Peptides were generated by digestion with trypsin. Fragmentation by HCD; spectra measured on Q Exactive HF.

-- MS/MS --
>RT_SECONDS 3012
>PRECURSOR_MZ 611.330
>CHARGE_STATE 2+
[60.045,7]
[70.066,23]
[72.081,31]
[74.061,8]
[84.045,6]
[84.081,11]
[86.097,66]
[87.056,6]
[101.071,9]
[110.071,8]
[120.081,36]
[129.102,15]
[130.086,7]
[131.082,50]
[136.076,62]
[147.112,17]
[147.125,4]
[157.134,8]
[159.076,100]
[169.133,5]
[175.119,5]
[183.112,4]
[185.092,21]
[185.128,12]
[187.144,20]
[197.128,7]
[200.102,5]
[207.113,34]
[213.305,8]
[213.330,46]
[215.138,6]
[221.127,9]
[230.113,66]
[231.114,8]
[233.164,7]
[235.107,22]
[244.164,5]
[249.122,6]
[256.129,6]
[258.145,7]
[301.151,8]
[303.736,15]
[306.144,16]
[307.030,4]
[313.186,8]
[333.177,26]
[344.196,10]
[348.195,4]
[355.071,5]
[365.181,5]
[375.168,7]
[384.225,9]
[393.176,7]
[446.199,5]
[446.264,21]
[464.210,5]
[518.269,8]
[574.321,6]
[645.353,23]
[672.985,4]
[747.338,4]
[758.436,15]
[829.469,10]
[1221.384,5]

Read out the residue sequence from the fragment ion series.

With a charge of 2+, the precursor at m/z 611.330 amounts to 1220.645 Da as a neutral molecule.

In the y series, reading runs from the C-terminus and begins at water plus a proton (19.018):
y1 147.112: +128.094 = K
y? 333.177: +186.065 = a gap consistent with W, or A + D, or E + G
y? 446.264: +113.087 = L/I
y? 574.321: +128.057 = Q
y? 645.353: +71.032 = A
y? 758.436: +113.083 = L/I
y? 829.469: +71.033 = A
From: last y ion; to: whole peptide (MH+); difference: 392.18 = an open gap

With a proton (1.007) as the starting point, the b ladder from the N-terminus reads:
b2 159.076: +158.069 = a gap consistent with A + S, or G + T
b3 230.113: +71.037 = A
b4 393.176: +163.063 = Y
b5 464.210: +71.034 = A

Partial sequence: {158.069}AYALAQL{186.065}K. L stands for leucine or isoleucine, which have the same mass.

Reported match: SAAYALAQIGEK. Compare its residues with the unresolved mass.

Gap 158.069 -> SA (158.069)
Gap 186.065 -> GE (186.064)
Its calculated mass is 1220.640 Da, and the precursor gives 1220.645.

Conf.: confident, 99%
Ions assigned: 60.045 [a1] | 84.045 [imm. E-18] | 84.081 [imm. K-17] | 86.097 [imm. L/I] | 101.071 [imm. Q] | 129.102 [y1-18] | 130.086 [y1-17] | 131.082 [a2] | 136.076 [imm. Y] | 147.112 [y1] | 157.134 [int AL-28] | 159.076 [b2] | 185.128 [int AL] | 200.102 [int AQ] | 207.113 [int AY-28] | 230.113 [b3] | 235.107 [int AY] | 258.145 [y2-18] | 306.144 [int AAY] | 313.186 [int LAQ] | 333.177 [y3] | 365.181 [a4] | 375.168 [b4-18] | 384.225 [int ALAQ] | 393.176 [b4] | 446.199 [b5-18] | 446.264 [y4] | 464.210 [b5] | 574.321 [y5] | 645.353 [y6] | 758.436 [y7] | 829.469 [y8]